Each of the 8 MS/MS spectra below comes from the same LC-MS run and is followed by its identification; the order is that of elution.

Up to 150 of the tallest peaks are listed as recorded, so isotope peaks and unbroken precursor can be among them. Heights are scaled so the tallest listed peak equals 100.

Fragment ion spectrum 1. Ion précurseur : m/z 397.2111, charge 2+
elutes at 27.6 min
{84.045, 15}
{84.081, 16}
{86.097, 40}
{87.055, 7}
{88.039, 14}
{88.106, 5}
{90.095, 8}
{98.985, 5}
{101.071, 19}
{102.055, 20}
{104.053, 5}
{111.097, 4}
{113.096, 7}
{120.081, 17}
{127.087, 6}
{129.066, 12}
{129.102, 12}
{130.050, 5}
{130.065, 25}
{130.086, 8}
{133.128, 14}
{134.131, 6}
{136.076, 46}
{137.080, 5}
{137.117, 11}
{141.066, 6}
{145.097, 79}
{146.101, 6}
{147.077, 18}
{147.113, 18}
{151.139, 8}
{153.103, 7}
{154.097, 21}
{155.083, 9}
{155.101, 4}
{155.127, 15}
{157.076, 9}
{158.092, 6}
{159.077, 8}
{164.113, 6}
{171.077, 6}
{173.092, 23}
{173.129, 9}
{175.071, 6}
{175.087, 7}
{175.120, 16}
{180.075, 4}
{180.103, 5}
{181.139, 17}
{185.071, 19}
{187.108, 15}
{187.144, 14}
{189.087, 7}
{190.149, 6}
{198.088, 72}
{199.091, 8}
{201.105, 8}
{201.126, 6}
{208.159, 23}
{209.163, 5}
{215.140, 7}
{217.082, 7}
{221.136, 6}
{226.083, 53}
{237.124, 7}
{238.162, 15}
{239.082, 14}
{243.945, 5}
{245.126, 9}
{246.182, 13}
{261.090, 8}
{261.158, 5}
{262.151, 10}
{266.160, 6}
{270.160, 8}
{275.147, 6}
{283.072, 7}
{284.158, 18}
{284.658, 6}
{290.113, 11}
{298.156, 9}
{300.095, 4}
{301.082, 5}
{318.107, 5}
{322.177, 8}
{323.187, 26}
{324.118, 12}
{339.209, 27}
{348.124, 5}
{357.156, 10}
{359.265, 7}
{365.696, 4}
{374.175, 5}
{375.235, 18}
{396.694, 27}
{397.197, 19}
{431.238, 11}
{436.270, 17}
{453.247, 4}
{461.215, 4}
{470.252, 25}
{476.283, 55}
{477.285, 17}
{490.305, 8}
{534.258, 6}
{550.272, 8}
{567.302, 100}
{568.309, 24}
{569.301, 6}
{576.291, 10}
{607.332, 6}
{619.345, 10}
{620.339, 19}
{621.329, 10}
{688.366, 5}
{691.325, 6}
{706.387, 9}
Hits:
  SSEMLVK [good]
Elemental formula: C33H60N8O12S
Backbone bonds with an ion: 6 of 6
Measured neutral mass: 792.408 Da
Residues whose order the peaks leave open: none
Marked peaks: y1 147.11; y2 246.18; y3 359.27; y4 490.31; y5 619.35; y6 706.39; b2 175.07; y1-H2O 129.10; y1-NH3 130.09; y6-H2O 688.37; a2 147.08; imm E-H2O 84.05; imm K-NH3 84.08; imm L/I 86.10; imm E 102.06; imm M 104.05

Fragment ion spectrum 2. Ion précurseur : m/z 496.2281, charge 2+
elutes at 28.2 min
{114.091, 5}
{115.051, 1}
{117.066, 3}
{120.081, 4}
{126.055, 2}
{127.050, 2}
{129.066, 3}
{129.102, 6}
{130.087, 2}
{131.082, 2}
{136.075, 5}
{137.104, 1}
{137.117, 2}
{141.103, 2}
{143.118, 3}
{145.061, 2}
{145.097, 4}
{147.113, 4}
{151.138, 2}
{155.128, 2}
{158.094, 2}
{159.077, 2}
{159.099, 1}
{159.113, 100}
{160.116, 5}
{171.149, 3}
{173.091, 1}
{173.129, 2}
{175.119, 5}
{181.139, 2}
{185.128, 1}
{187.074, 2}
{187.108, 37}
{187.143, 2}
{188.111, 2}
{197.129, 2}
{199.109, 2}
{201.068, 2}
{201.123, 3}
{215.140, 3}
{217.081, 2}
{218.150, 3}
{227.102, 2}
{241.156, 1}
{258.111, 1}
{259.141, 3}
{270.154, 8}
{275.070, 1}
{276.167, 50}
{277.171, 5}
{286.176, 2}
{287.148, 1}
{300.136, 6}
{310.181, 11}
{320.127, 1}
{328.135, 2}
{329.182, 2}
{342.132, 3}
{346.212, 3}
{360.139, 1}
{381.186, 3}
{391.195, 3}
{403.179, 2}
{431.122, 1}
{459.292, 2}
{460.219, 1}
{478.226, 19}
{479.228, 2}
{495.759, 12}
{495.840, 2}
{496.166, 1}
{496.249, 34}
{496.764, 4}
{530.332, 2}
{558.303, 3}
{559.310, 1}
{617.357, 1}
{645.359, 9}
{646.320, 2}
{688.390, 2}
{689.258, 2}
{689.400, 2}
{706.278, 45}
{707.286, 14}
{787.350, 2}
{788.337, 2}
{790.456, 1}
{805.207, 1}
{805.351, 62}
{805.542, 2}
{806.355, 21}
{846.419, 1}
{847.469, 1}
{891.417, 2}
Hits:
  SVVC[+125.0477]SDTR [good]
Measured neutral mass: 990.442 Da
Marked peaks: y1 175.12; y2 276.17; y3 391.20; y4 478.23; y5 706.28; y6 805.35; y6++ 403.18; b2 187.11; b3 286.18; y1-NH3 158.09; y2-NH3 259.14; y4-H2O 460.22; y5-NH3 689.26; a2 159.11; int DT 217.08; int VC[+125.0477]-CO 300.14; int VC[+125.0477] 328.14; int C[+125.0477]SD 431.12; a2 isotope 160.12; b2 isotope 188.11; y2 isotope 277.17; y4 isotope 479.23; y5 isotope 707.29; y6 isotope 806.36

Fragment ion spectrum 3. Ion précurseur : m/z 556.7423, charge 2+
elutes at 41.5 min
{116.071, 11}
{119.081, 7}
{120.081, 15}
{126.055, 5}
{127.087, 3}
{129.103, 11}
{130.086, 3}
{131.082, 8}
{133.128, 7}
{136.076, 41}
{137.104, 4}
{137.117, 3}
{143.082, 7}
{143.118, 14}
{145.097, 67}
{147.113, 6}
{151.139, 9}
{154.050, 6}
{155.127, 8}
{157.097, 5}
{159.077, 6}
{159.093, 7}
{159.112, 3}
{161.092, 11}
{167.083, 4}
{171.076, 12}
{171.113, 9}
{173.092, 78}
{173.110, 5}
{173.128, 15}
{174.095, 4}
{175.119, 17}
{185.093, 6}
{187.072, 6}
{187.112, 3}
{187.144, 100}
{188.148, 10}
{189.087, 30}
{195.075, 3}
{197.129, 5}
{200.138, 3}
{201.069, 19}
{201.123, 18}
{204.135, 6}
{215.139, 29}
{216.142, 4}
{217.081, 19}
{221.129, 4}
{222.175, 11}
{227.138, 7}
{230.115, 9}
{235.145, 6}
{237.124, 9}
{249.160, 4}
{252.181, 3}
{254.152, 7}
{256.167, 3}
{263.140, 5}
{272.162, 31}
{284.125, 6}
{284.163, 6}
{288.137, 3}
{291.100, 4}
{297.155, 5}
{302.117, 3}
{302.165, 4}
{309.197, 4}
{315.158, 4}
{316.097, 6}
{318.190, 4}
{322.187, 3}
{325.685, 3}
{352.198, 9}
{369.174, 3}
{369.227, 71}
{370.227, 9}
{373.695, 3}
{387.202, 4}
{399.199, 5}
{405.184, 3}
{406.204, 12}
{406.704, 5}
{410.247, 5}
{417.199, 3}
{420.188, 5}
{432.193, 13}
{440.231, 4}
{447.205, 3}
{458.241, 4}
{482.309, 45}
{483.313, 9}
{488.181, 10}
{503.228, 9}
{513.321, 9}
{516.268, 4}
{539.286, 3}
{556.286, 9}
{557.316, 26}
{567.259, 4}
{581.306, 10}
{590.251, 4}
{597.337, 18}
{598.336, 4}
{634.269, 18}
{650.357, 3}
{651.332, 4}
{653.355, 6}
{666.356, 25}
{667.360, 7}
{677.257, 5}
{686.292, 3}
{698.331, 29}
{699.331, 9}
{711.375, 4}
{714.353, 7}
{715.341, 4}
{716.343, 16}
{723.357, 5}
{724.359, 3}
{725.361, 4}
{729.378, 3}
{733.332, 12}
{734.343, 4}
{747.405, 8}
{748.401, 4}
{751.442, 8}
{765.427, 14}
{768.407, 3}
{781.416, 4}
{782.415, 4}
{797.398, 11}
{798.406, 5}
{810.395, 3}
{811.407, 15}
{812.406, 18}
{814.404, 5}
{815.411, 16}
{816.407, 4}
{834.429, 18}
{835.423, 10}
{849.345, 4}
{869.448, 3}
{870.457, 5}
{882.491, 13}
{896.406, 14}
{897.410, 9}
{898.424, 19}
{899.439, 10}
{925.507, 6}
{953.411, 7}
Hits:
  SEYVMAC[+125.0477]GK [good]
Measured neutral mass: 1111.470 Da
Marked peaks: y1 147.11; y2 204.14; y3 432.19; y4 503.23; y5 634.27; y6 733.33; y7 896.41; b2 217.08; y1-H2O 129.10; y1-NH3 130.09; a2 189.09; imm Y 136.08; y7 isotope 897.41

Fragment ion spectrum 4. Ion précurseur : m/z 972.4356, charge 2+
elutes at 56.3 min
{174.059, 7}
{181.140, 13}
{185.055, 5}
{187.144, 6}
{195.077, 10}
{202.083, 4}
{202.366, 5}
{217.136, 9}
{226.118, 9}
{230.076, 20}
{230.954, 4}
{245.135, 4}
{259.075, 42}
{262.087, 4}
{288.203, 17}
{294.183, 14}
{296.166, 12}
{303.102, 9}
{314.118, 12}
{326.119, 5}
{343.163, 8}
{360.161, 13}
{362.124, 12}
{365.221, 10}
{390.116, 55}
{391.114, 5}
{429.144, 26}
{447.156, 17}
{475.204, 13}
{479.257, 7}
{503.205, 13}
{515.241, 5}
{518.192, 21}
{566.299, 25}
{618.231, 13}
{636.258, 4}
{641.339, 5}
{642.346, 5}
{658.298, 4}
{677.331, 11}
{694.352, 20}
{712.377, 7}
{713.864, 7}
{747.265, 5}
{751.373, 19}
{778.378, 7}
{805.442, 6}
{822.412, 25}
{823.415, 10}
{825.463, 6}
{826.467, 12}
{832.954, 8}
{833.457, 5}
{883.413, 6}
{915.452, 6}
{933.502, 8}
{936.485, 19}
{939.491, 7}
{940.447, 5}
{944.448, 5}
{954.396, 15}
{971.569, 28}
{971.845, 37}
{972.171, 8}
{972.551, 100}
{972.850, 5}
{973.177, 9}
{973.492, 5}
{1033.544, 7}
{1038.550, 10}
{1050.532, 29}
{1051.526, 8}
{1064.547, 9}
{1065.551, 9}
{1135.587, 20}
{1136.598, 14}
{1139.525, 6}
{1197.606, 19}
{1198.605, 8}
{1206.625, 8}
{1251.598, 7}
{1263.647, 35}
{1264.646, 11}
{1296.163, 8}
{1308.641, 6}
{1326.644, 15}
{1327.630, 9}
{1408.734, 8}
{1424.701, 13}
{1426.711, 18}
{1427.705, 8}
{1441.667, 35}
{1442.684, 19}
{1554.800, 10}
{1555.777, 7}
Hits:
  (pyro)-QM(ox)MIDEFNK(gg)QSNAFK [good]
Elemental formula: C83H126N22O28S2
Backbone bonds with an ion: 12 of 14
Measured neutral mass: 1942.857 Da
Residues whose order the peaks leave open: Q1-M2, F14-K15
Marked peaks: y2 294.18; y3 365.22; y4 479.26; y5 566.30; y6 694.35; y7 936.49; y8 1050.53; y9 1197.61; y10 1326.64; y11 1441.67; b2 259.08; b3 390.12; b4 503.21; b5 618.23; b6 747.27; y6-NH3 677.33; y10-H2O 1308.64; b2-CH4SO 195.08; b3-CH4SO 326.12; a3 362.12; a4 475.20; int MID 360.16; y9 isotope 1198.61

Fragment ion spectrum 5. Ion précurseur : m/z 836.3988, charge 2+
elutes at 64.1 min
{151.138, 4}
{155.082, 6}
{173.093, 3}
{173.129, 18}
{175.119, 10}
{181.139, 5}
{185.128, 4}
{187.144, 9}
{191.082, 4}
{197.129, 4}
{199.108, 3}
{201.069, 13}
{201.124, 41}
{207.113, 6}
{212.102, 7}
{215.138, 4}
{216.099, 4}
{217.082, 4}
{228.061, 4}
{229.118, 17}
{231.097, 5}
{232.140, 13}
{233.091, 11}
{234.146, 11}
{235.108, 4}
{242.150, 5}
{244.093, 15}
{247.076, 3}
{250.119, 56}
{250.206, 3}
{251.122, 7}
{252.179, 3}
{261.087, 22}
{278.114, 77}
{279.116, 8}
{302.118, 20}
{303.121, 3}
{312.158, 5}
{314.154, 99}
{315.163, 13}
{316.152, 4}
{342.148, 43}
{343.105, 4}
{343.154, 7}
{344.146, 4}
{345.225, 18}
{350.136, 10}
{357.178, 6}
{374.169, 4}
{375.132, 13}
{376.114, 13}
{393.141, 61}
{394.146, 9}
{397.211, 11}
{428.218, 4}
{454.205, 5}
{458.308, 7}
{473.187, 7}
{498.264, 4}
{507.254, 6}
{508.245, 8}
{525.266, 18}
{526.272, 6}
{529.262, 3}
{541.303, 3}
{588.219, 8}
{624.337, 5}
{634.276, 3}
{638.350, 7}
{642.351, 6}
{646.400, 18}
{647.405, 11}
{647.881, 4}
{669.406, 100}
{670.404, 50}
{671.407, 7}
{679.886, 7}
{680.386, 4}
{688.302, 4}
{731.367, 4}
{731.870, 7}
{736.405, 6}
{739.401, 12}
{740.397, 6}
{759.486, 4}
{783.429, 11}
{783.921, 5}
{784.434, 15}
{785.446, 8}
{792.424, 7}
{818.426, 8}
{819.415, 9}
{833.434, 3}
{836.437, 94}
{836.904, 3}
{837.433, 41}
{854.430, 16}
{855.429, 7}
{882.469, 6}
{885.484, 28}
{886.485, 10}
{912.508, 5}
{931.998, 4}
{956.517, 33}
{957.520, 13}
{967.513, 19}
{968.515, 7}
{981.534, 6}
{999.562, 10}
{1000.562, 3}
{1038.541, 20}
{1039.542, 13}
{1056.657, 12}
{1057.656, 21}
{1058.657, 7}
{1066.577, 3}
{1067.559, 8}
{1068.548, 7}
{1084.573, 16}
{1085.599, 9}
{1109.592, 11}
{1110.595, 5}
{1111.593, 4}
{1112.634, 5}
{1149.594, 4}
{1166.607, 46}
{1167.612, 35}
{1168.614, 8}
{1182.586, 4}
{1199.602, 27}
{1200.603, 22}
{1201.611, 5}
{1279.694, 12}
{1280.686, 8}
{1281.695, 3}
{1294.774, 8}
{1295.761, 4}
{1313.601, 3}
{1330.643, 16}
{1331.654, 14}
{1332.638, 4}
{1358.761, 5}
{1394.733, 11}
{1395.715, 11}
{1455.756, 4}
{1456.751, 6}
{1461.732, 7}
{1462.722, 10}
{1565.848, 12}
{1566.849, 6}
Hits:
  C[+125.0477]LMDQATDPNILGR [good]
Measured neutral mass: 1670.783 Da
Marked peaks: y1 175.12; y2 232.14; y3 345.23; y4 458.31; y6 669.41; y7 784.43; y8 885.48; y9 956.52; y10 1084.57; y11 1199.60; y12 1330.64; b2 342.15; b3 473.19; b4 588.22; y10-H2O 1066.58; y10-NH3 1067.56; y11-NH3 1182.59; y12-NH3 1313.60; a1 201.07; a2 314.15; int MDQ 375.13; b2 isotope 343.15; y6 isotope 670.40; y6 2nd isotope 671.41; y8 isotope 886.49; y9 isotope 957.52; y11 isotope 1200.60; y11 2nd isotope 1201.61; y12 isotope 1331.65
Another precursor seems to contribute: NYDIGAALDTIQYSK/2 at m/z 836.42, with y2 234.15; b2 278.11; b3 393.14; y3 397.21; y4 525.27; y5 638.35; y6 739.40; y7 854.43; y8 967.51; y9 1038.54; y11 1166.61; y12 1279.69

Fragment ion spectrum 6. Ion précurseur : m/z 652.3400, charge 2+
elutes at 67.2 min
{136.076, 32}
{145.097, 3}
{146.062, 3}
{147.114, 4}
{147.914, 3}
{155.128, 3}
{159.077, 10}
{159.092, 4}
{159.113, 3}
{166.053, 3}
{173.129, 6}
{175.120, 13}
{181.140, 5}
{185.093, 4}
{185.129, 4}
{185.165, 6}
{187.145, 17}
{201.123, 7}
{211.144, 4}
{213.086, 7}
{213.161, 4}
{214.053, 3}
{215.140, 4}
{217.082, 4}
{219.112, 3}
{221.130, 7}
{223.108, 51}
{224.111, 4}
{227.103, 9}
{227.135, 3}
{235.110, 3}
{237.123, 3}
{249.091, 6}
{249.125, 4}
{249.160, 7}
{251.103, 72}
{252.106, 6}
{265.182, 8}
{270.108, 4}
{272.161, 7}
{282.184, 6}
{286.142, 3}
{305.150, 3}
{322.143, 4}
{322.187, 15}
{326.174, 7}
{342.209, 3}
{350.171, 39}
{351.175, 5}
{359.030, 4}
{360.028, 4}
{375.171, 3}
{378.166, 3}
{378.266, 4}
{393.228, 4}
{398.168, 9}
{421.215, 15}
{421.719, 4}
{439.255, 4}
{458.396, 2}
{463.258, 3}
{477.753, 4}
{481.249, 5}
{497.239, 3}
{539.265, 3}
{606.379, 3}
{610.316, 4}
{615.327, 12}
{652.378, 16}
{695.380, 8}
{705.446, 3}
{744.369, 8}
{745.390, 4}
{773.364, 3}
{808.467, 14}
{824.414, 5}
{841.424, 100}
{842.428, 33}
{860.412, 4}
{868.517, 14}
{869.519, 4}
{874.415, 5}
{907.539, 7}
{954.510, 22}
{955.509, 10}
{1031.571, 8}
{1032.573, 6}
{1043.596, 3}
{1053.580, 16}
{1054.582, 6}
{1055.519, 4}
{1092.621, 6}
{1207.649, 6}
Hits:
  SYVLPEVIC[+125.0477]R [good]
Measured neutral mass: 1302.665 Da
Marked peaks: y1 175.12; y4 615.33; y5 744.37; y6 841.42; y6++ 421.22; y7 954.51; y7++ 477.75; y8 1053.58; b2 251.10; b3 350.17; b4 463.26; a2 223.11; int VL-CO 185.17; int LP 211.14; int VL 213.16; int PE 227.10; int PEV 326.17; int VLPE 439.26; imm Y 136.08; a2 isotope 224.11; b2 isotope 252.11; b3 isotope 351.18; y6++ isotope 421.72; y6 isotope 842.43; y7 isotope 955.51; y8 isotope 1054.58

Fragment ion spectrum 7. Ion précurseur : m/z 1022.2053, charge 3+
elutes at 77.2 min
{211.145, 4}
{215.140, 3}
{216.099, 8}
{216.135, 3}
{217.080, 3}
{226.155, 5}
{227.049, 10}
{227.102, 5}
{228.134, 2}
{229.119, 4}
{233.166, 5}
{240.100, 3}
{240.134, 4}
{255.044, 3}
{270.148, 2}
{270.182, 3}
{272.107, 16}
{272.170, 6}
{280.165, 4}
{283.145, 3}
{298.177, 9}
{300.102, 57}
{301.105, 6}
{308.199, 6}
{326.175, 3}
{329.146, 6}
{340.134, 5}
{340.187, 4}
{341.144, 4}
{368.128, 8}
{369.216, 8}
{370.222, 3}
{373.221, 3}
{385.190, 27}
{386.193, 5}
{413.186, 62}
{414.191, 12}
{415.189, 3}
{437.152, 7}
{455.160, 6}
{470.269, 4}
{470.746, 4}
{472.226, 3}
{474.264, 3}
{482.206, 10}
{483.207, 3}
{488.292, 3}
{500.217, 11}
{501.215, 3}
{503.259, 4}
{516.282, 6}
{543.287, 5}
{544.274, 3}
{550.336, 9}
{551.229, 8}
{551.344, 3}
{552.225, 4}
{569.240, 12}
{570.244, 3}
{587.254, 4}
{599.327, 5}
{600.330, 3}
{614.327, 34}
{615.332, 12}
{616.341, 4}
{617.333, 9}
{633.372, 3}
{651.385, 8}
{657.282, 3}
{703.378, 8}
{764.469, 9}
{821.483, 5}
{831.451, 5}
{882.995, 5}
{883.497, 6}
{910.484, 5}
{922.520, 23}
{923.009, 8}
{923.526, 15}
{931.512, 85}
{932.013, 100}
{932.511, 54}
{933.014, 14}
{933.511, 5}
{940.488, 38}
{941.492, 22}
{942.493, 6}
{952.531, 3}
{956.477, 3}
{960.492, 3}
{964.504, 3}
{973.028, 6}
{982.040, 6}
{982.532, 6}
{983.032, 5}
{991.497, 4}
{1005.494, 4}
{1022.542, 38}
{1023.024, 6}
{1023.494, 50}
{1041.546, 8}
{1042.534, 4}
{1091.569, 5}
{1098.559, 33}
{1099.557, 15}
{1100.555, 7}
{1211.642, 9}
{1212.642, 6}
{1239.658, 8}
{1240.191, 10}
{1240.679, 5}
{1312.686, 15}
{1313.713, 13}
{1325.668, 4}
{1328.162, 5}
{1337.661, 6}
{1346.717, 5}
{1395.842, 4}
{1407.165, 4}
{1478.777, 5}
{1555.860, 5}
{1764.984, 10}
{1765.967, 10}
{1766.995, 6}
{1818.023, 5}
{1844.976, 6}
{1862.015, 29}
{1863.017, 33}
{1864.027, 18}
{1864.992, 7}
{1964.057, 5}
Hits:
  C[+125.0477]ALSSPSLAFTPPIK[+114.0429]TLGTPTQPGSTPR [good]
Measured neutral mass: 3063.594 Da
Marked peaks: y2 272.17; y3 373.22; y6 614.33; y9 940.49; y9++ 470.75; y10 1041.55; y11 1098.56; y12 1211.64; y13 1312.69; y16 1764.98; y16++ 883.00; y17 1862.02; y17++ 931.51; y18++ 982.04; y23++ 1239.66; b2 300.10; b3 413.19; b4 500.22; b5 587.25; y17-NH3 1844.98; y17-H2O++ 922.52; y17-NH3++ 923.01; y18-H2O++ 973.03; b4-H2O 482.21; b5-H2O 569.24; a2 272.11; a3 385.19; a4 472.23; int PI 211.15; int TL 215.14; int PSL-H2O 280.17; int PSL 298.18; int PPI 308.20; int PSLA 369.22; int PSLAF 516.28; int PPIK[+114.0429] 550.34; int PSLAFT 617.33; int PPIK[+114.0429]T 651.39; int PPIK[+114.0429]TL 764.47; b2 isotope 301.11; int PSLA isotope 370.22; a3 isotope 386.19; b3 isotope 414.19; b4-H2O isotope 483.21; int PPIK[+114.0429] isotope 551.34; b5-H2O isotope 570.24; y6 isotope 615.33; y6 2nd isotope 616.34; y16++ isotope 883.50; y17++ isotope 932.01; y17++ 2nd isotope 932.51; y17++ 3rd isotope 933.01; y9 isotope 941.49; y9 2nd isotope 942.49; y11 isotope 1099.56; y11 2nd isotope 1100.56; y12 isotope 1212.64; y17 isotope 1863.02; y17 2nd isotope 1864.03

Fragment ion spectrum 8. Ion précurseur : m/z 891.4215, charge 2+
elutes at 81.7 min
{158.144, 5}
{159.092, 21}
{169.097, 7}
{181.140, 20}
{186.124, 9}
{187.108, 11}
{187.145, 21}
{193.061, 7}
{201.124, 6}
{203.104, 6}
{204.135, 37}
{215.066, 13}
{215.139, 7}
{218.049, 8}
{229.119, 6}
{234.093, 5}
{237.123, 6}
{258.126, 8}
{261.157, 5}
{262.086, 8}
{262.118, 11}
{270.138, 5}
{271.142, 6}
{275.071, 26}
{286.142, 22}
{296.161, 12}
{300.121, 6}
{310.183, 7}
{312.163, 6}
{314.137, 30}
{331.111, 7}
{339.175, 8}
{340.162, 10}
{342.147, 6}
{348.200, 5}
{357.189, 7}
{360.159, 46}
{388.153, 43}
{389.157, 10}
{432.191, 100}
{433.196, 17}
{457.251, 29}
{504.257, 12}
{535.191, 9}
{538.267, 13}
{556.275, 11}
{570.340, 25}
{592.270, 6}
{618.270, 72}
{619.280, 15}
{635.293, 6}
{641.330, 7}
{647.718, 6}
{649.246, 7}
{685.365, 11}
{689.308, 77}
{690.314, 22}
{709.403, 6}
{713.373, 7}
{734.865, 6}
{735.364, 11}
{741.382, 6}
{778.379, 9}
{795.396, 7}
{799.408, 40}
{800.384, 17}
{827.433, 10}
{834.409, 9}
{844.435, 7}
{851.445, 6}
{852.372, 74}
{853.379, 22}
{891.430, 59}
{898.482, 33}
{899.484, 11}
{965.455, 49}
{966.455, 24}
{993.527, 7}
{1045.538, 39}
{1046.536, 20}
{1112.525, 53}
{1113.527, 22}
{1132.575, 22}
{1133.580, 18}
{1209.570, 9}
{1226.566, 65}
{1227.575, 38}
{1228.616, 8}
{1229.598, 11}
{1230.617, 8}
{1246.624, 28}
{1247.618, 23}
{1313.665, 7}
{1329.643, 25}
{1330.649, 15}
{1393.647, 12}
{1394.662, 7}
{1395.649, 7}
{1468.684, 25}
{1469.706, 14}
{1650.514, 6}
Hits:
  [+42.0106]-GDVK[+114.0429]NFLYAWC[+125.0477]GK [good]
Measured neutral mass: 1780.828 Da
Marked peaks: y2 204.14; y3 432.19; y4 618.27; y5 689.31; y6 852.37; y7 965.46; y8 1112.53; y9 1226.57; b2 215.07; b3 314.14; b4 556.28; y2-H2O 186.12; y2-NH3 187.11; b4-H2O 538.27; a3 286.14; int AW 258.13; int FL 261.16; int NF 262.12; int K[+114.0429]N 357.19; int K[+114.0429]NF 504.26; int YAWC[+125.0477] 649.25; imm W 159.09; y3 isotope 433.20; y5 isotope 690.31; y6 isotope 853.38; y7 isotope 966.46; y8 isotope 1113.53; y9 isotope 1227.58

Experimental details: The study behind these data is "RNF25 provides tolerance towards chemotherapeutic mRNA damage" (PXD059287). Sample source (organism): Homo sapiens. The proteins had been digested by trypsin. The measurements used Q Exactive Plus as the mass spectrometer and HCD for fragmentation.